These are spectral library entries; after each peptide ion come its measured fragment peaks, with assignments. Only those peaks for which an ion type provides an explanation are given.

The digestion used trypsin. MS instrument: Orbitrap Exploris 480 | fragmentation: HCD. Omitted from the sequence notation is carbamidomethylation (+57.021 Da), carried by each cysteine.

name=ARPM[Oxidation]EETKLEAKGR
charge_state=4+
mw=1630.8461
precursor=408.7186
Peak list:
	102.055/310 (immonium E)
	180.623/102 (y3²⁺)
	211.119/361 (b2-NH3)
	216.139/716 (y4²⁺)
	228.146/247 (b2)
	232.141/273 (y2)
	236.620/76 (b4²⁺)
	301.145/123 (b5²⁺)
	301.521/168 (y8³⁺)
	337.200/115 (y6²⁺)
	360.233/123 (y3)
	392.720/999 (prec-CH4SO⁴⁺)
	392.970/799 (prec-CH4SO⁴⁺ M+1)
	401.251/202 (y7²⁺)
	404.217/197 (prec-H2O⁴⁺)
	404.467/190 (prec-NH3⁴⁺)
	431.274/92 (y4)
	451.772/251 (y8²⁺)
	468.913/103 (y12³⁺)
	472.232/159 (b4)
	507.295/128 (y9-H2O²⁺)
	537.278/173 (b5-CH4SO)
	560.313/191 (y5)
	601.284/178 (b5)
	673.398/299 (y6)
$$$$
Certainty: firm, 99%

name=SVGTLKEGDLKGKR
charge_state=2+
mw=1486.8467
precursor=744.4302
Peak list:
	102.055/155 (immonium E)
	159.112/268 (a2)
	175.119/497 (y1)
	187.108/182 (b2)
	327.166/180 (b4-H2O)
	345.176/228 (b4)
	360.233/163 (y3)
	430.267/95 (a5)
	440.250/219 (b5-H2O)
	458.263/101 (b5)
	515.802/208 (y9²⁺)
	572.351/203 (y10²⁺)
	601.414/407 (y5)
	622.872/181 (y11²⁺)
	642.374/149 (y12-H2O²⁺)
	651.382/999 (y12²⁺)
	700.917/117 (y13²⁺)
	715.397/191 (b7)
	735.429/876 (prec-H2O²⁺)
	773.468/442 (y7)
	887.451/264 (b9)
	902.505/765 (y8)
	1030.598/710 (y9)
	1128.626/109 (b11)
	1143.683/242 (y10)
	1301.762/212 (y12)
	1313.740/221 (b13)
$$$$
Certainty: firm, 99%

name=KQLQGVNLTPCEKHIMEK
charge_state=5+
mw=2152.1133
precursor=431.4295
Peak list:
	101.071/207 (immonium Q)
	102.055/72 (immonium E)
	110.071/122 (immonium H)
	120.081/131 (b2-H2O²⁺)
	129.102/666 (y1-H2O)
	130.086/94 (y1-NH3)
	133.043/129 (immonium C(cam))
	147.113/168 (y1)
	240.133/119 (b2-NH3)
	258.143/69 (y2-H2O)
	276.155/76 (y2)
	329.179/90 (int. NLT)
	370.245/122 (b3)
	391.191/232 (y9³⁺)
	407.196/108 (y3)
	424.873/106 (y10³⁺)
	425.210/138 (y10³⁺ M+1)
	520.283/78 (y4)
	537.757/113 (y8²⁺)
	538.301/179 (b5-NH3)
	555.325/422 (b5)
	586.282/999 (y9²⁺)
	627.801/69 (y10-H2O²⁺)
	636.807/517 (y10²⁺)
	750.371/62 (y12²⁺)
$$$$
Certainty: firm, 99%

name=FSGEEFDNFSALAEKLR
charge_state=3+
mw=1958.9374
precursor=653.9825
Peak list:
	102.055/148 (immonium E)
	120.081/999 (immonium F)
	175.119/122 (y1)
	207.112/297 (a2)
	235.107/159 (b2)
	545.347/64 (y4)
	616.379/125 (y5)
	632.338/82 (y11²⁺)
	705.869/168 (y12²⁺)
	729.465/86 (y6)
	761.887/63 (y13-NH3²⁺)
	770.391/156 (y13²⁺)
	863.426/291 (y15²⁺)
	887.538/229 (y8)
	906.943/200 (y16²⁺)
	1034.607/76 (y9)
	1263.654/74 (y11)
$$$$
Certainty: good, 90%